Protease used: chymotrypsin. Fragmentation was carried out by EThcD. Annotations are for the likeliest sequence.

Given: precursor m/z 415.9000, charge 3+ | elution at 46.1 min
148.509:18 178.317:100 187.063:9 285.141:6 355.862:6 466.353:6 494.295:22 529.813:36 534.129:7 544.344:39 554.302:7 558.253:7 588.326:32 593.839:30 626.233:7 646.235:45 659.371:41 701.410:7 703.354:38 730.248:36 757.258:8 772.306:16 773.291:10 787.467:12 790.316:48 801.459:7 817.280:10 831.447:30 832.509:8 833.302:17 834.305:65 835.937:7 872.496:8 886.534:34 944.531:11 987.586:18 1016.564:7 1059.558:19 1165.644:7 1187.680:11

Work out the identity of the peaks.
588.326: z5
703.354: z6
831.447: z7
944.531: z8
1059.558: z9
544.344: c5
659.371: c6
787.467: c7
886.534: c8
987.586: c9
494.295: c9++
529.813: c10++

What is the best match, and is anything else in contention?
IGDIKDKVTAW
Conf.: near certain, 99%
Other contenders: none found

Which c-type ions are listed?
c5, c6, c7, c8, c9 and c10.